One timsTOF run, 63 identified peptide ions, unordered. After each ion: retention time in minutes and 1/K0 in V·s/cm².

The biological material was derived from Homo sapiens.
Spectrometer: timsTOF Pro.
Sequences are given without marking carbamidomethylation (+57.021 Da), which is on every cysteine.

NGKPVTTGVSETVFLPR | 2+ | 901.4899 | 51.8 min | 1.125
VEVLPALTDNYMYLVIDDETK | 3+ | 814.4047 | 102.7 min | 0.952
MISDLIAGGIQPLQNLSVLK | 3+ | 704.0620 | 101.6 min | 0.941
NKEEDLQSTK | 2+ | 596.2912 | 4.1 min | 0.907
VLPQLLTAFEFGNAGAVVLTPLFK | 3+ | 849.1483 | 111.9 min | 1.127
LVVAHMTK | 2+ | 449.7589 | 20.9 min | 0.849
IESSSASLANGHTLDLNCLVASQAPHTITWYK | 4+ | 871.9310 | 77.1 min | 1.080
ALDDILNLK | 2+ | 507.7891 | 69.4 min | 0.856
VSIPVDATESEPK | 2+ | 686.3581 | 44.2 min | 1.004
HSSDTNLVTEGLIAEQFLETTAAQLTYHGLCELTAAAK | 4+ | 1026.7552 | 114.3 min | 1.042
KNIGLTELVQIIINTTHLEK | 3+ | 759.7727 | 104.1 min | 1.015
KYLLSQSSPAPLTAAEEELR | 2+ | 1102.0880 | 66.0 min | 1.285
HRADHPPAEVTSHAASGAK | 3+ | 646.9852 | 13.6 min | 0.962
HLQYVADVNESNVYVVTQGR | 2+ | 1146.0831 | 56.3 min | 1.277
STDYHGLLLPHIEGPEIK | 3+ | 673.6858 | 64.7 min | 0.939
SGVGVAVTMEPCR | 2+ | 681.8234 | 45.0 min | 0.977
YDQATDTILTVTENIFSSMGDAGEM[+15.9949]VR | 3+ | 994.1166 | 110.0 min | 1.017
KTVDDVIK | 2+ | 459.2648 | 20.7 min | 0.830
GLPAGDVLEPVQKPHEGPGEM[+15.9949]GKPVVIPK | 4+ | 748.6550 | 51.2 min | 1.075
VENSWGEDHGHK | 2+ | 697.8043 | 8.2 min | 0.947
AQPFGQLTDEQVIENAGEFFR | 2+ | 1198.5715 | 94.2 min | 1.272
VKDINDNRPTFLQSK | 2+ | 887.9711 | 33.7 min | 1.099
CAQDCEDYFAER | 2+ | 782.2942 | 38.5 min | 1.022
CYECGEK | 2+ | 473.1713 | 0.1 min | 0.812
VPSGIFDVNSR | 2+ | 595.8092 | 50.9 min | 0.919
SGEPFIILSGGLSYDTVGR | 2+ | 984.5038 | 87.3 min | 1.172
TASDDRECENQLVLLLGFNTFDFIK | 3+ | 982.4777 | 106.7 min | 1.041
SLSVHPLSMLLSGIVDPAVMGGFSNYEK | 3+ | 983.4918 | 105.5 min | 1.054
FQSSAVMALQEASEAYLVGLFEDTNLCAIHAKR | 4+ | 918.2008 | 107.0 min | 1.080
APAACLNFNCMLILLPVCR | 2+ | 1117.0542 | 103.8 min | 1.279
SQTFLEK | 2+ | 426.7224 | 25.4 min | 0.786
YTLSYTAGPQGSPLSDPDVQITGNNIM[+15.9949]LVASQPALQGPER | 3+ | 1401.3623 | 87.9 min | 1.188
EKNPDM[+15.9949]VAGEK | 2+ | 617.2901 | 7.8 min | 0.882
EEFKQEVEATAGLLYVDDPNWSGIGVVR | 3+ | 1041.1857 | 93.2 min | 1.237
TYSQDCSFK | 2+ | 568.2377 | 23.2 min | 0.880
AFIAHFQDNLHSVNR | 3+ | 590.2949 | 43.7 min | 0.865
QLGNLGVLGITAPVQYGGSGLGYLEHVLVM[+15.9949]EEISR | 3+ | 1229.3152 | 106.3 min | 1.203
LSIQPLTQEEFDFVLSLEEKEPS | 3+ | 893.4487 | 106.1 min | 0.994
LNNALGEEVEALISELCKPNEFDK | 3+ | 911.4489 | 105.8 min | 1.123
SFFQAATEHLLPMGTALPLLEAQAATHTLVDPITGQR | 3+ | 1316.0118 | 105.6 min | 1.337
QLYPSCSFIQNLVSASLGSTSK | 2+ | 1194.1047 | 100.8 min | 1.304
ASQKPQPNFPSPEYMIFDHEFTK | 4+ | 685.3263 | 71.4 min | 0.945
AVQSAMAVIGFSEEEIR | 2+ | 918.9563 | 76.5 min | 1.235
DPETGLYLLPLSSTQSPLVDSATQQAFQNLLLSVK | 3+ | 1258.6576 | 112.7 min | 1.219
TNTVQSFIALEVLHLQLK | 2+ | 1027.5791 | 97.2 min | 1.340
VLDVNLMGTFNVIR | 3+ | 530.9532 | 90.4 min | 0.855
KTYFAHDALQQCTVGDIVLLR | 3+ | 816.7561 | 67.4 min | 0.976
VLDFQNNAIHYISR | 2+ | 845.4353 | 58.9 min | 1.136
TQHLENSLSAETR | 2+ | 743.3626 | 26.2 min | 1.016
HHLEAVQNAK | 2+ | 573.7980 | 2.1 min | 0.901
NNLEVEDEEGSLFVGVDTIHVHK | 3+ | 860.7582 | 67.3 min | 1.109
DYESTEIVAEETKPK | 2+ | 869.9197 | 40.7 min | 1.185
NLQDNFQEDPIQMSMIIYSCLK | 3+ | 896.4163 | 103.3 min | 1.094
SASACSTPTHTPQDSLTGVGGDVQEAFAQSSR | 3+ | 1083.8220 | 62.8 min | 1.050
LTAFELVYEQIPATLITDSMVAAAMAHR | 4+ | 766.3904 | 111.6 min | 1.002
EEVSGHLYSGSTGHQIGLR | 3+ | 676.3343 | 38.1 min | 0.972
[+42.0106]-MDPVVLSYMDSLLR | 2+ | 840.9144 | 114.3 min | 1.129
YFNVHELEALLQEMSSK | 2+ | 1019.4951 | 99.2 min | 1.193
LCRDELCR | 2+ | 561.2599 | 19.6 min | 0.898
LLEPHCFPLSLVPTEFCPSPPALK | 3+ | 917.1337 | 95.0 min | 1.030
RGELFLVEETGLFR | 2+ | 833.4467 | 80.1 min | 1.107
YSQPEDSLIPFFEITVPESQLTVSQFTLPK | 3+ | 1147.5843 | 109.6 min | 1.118
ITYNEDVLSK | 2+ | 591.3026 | 41.3 min | 0.915